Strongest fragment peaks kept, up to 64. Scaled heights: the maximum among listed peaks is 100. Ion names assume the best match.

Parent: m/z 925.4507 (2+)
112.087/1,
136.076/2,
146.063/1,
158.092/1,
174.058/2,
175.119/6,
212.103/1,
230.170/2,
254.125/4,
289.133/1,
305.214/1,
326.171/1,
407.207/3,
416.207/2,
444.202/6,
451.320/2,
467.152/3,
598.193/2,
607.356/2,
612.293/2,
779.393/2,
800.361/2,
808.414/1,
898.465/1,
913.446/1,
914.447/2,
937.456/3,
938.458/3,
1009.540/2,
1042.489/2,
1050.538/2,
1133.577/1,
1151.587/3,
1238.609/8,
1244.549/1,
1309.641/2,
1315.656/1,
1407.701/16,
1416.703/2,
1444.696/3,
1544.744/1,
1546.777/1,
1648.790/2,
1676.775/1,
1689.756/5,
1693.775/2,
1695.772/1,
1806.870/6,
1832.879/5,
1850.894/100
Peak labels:
mz,ion
175.12,y1
407.21,y3
800.36,y6
913.45,y7
1042.49,y8
1238.61,y10
1309.64,y11
174.06,b1
444.20,b3
612.29,b5
808.41,b7
937.46,b8
1050.54,b9
1151.59,b10
1544.74,b13
158.09,y1-NH3
289.13,y2-NH3
1133.58,b10-H2O
146.06,a1
416.21,a3
326.17,PVE internal
112.09,imm R-NH3
136.08,imm Y
Candidate peptides:
#1 (ac)-MNRPAPVEITYETMR	0.99
Modified residues: acetylation on the N-terminus
Formula: C79H128N22O25S2
Error: +0.3 ppm
Share of listed intensity explained: 24%
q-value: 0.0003
Protein match: Protein tyrosine phosphatase type IVA 2 (PTP4A2, A0A9F2R5Z5)
Protein's organism: Python bivittatus
Measured neutral mass: 1848.887 Da

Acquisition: The sample material stems from Python bivittatus. Experimental condition: material: heart ventricle tissue; mixed: pooled feeding timepoints (TMT multiplex). enzyme=trypsin. Acquisition instrument: Q Exactive HF-X. Note that fragments of known charge are reported as if singly charged.